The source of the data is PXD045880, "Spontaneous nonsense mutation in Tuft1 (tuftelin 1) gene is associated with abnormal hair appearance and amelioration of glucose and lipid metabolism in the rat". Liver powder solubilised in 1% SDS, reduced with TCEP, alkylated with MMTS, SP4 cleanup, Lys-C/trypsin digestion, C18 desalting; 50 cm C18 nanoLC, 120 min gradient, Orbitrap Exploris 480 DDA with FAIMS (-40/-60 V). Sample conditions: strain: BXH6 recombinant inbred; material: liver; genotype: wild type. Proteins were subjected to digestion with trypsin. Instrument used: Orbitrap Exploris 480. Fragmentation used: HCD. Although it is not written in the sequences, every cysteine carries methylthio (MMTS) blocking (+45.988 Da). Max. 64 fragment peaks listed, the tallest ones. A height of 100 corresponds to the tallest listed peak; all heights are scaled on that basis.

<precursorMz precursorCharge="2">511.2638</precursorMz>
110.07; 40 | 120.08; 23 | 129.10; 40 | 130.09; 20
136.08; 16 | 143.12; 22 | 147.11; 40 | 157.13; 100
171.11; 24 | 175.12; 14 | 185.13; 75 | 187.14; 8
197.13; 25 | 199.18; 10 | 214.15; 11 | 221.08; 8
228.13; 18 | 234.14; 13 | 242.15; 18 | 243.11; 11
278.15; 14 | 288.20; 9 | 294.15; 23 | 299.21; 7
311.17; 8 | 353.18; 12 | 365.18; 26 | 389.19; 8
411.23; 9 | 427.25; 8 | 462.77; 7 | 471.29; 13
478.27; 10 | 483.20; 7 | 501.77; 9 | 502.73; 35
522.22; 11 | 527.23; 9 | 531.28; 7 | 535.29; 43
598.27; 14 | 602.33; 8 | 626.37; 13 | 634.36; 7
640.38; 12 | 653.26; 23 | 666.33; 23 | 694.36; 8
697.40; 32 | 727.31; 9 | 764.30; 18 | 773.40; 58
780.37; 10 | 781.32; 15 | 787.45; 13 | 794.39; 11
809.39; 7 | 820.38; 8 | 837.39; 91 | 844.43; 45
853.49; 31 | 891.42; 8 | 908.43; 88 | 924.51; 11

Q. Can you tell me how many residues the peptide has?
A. 10 residues.

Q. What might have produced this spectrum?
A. IAGNMGLAM(ox)K
ID confidence: confident

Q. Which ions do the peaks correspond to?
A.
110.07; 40 [?] | 120.08; 23 [?] | 129.10; 40 [y1-H2O] | 130.09; 20 [y1-NH3]
136.08; 16 [?] | 143.12; 22 [internal GL-CO] | 147.11; 40 [y1] | 157.13; 100 [a2]
171.11; 24 [internal GL] | 175.12; 14 [?] | 185.13; 75 [b2] | 187.14; 8 [?]
197.13; 25 [?] | 199.18; 10 [?] | 214.15; 11 [a3] | 221.08; 8 [?]
228.13; 18 [?] | 234.14; 13 [?] | 242.15; 18 [b3] | 243.11; 11 [internal AGN]
278.15; 14 [?] | 288.20; 9 [?] | 294.15; 23 [y2] | 299.21; 7 [?]
311.17; 8 [?] | 353.18; 12 [?] | 365.18; 26 [y3] | 389.19; 8 [internal GLAM(ox)]
411.23; 9 [?] | 427.25; 8 [?] | 462.77; 7 [?] | 471.29; 13 [y5-CH4SO]
478.27; 10 [?] | 483.20; 7 [?] | 501.77; 9 [?] | 502.73; 35 [?]
522.22; 11 [?] | 527.23; 9 [b6-NH3] | 531.28; 7 [?] | 535.29; 43 [y5]
598.27; 14 [?] | 602.33; 8 [y6-CH4SO] | 626.37; 13 [?] | 634.36; 7 [?]
640.38; 12 [?] | 653.26; 23 [?] | 666.33; 23 [y6] | 694.36; 8 [?]
697.40; 32 [?] | 727.31; 9 [?] | 764.30; 18 [?] | 773.40; 58 [y8-CH4SO]
780.37; 10 [?] | 781.32; 15 [?] | 787.45; 13 [?] | 794.39; 11 [?]
809.39; 7 [?] | 820.38; 8 [?] | 837.39; 91 [y8] | 844.43; 45 [y9-CH4SO]
853.49; 31 [?] | 891.42; 8 [?] | 908.43; 88 [y9] | 924.51; 11 [?]

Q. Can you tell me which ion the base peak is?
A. At m/z 157.13: a2, corresponding to the first 2 residues (IA), charge 1+, minus CO.